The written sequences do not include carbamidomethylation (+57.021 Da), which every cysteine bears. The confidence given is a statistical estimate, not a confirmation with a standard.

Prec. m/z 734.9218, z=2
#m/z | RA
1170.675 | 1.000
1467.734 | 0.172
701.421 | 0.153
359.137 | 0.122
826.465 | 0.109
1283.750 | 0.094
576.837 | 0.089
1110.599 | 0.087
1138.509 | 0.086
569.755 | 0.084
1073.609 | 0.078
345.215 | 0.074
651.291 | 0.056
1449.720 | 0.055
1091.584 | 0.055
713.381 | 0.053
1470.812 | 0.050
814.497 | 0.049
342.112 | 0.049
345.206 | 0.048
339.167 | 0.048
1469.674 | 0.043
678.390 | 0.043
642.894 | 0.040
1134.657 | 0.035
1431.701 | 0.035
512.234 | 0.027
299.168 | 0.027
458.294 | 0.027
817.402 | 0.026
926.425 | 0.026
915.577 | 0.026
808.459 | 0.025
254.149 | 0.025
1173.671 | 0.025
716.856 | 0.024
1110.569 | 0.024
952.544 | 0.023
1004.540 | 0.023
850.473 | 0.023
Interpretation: ANIPGTTLGSVLPTK, 99%
Modified residues: none
Elemental formula: C65H113N17O21
Theoretical neutral mass: 1467.8297 Da
Explained intensity: 50%
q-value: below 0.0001
Protein: TonB-dependent receptor (CCNA_00210, A0A0H3C4Q2)
Taxon: Caulobacter vibrioides
Neutral mass: 1467.829 Da
Order not fixed by the main ion series: A1-N2, G5-T7, G9-V11, P13-K15
Peaks accounted for: 345.215 is y(3); 458.294 is y(4); 701.421 is y(7); 814.497 is y(8); 1073.609 is y(11); 1170.675 is y(12); 1283.750 is y(13); 299.168 is b(3); 576.837 is y(12)-H2O²⁺

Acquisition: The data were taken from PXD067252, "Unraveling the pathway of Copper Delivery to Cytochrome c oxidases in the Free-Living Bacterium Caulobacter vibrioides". Organism: Caulobacter vibrioides NA1000. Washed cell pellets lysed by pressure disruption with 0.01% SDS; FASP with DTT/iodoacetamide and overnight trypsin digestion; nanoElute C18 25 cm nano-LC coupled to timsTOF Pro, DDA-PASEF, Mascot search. Conditions of this sample: strain: NA1000; material: whole cells. Proteins were cut into peptides with trypsin. The instrument in this experiment was timsTOF Pro.